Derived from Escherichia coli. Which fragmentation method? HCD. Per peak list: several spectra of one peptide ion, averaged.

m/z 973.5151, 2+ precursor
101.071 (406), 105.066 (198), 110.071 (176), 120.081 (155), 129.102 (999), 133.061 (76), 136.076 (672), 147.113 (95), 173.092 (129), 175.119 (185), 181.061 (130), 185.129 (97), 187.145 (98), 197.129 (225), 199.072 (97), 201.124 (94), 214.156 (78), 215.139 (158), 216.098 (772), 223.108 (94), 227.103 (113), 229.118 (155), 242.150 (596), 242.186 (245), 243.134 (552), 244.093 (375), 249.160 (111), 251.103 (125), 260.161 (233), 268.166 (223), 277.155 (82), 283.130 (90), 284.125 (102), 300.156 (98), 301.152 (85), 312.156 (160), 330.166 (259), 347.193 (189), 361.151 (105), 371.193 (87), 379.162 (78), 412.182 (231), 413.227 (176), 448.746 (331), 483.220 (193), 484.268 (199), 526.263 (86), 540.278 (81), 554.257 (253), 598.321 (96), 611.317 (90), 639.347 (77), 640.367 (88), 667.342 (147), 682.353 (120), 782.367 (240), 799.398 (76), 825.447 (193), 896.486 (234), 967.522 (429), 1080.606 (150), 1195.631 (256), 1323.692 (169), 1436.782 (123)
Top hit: ATLKPEGQAALDQLYSQL
Confidence in the match: firm
Other possibilities: none found
Molecular formula: C86H140N22O29 | Monoisotopic mass: 1945.0157 Da | Share of listed intensity explained: 51% | Species: Escherichia coli | Order taken from the database: A1-T2, L3-E6, G7-Q8, Q17-L18
Matched peaks:
101.071 406 imm(Q)
105.066 198 none
110.071 176 none
120.081 155 none
129.102 999 none
133.061 76 none
136.076 672 imm(Y)
147.113 95 none
173.092 129 b2
175.119 185 none
181.061 130 none
185.129 97 none
187.145 98 none
197.129 225 none
199.072 97 none
201.124 94 none
214.156 78 none
215.139 158 none
216.098 772 none
223.108 94 none
227.103 113 none
229.118 155 none
242.150 596 y2-H2O
242.186 245 none
243.134 552 y2-NH3
244.093 375 none
249.160 111 none
251.103 125 none
260.161 233 y2
268.166 223 b3-H2O
277.155 82 none
283.130 90 none
284.125 102 int(PEG)
300.156 98 int(ALD)
301.152 85 none
312.156 160 none
330.166 259 y3-NH3
347.193 189 y3
361.151 105 int(YSQ-H2O)
371.193 87 int(AALD)
379.162 78 int(YSQ)
412.182 231 int(PEGQ)
413.227 176 none
448.746 331 b9²⁺
483.220 193 int(PEGQA)
484.268 199 b10²⁺
526.263 86 none
540.278 81 none
554.257 253 int(PEGQAA)
598.321 96 b12²⁺
611.317 90 none
639.347 77 none
640.367 88 b6
667.342 147 none
682.353 120 none
782.367 240 none
799.398 76 none
825.447 193 b8
896.486 234 b9
967.522 429 b10
1080.606 150 b11
1195.631 256 b12
1323.692 169 b13
1436.782 123 b14